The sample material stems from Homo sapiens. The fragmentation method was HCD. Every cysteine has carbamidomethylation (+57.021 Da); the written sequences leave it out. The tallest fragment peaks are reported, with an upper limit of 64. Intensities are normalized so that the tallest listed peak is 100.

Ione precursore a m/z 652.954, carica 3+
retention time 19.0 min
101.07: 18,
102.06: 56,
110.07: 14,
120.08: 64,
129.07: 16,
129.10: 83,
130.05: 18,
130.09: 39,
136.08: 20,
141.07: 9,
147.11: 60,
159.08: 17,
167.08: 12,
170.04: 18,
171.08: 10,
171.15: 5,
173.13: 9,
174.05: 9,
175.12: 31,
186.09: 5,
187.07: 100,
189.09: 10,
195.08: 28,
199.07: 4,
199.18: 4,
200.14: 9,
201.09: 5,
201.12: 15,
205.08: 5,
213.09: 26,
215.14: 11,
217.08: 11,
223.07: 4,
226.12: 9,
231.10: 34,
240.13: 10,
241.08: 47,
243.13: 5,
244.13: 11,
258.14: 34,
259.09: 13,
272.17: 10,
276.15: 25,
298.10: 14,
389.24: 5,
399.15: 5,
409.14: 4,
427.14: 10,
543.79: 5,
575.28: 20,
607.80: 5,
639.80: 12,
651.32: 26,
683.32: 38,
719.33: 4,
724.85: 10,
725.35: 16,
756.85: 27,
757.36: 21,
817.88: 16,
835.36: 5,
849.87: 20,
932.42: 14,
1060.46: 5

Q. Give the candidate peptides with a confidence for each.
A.
1. EEGEFSEAREDM[+15.9949]AALEK (confidence 99%)

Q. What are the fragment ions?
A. 102.06 a1, 120.08 immonium F, 129.10 y1-H2O, 130.09 y1-NH3, 147.11 y1, 159.08 int(EG-CO), 187.07 int(EG), 189.09 int(SE-CO), 199.07 int(SE-H2O), 201.09 int(EA), 215.14 int(LE-CO), 217.08 int(SE), 231.10 a2, 241.08 b2-H2O, 243.13 int(LE), 258.14 y2-H2O, 259.09 b2, 276.15 y2, 298.10 b3-H2O, 389.24 y3, 427.14 b4-H2O, 575.28 y10++, 639.80 y11++, 651.32 y12-CH4SO++, 683.32 y12++, 724.85 y13-CH4SO++, 725.35 y13-CH4SO++ isotope, 756.85 y13++, 817.88 y15-CH4SO++, 849.87 y15++

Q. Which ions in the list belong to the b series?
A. b2.

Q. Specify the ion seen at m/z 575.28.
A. That peak, m/z 575.28, is y10++: the last 10 residues (AREDMAALEK), charge 2+.

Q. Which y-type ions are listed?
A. y1, y2, y3, y10, y11, y12, y13 and y15.

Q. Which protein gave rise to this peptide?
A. Tubulin alpha-1A chain (TUBA1A, Q71U36), residues 414 to 430; it is shared, with other genes numbering 3.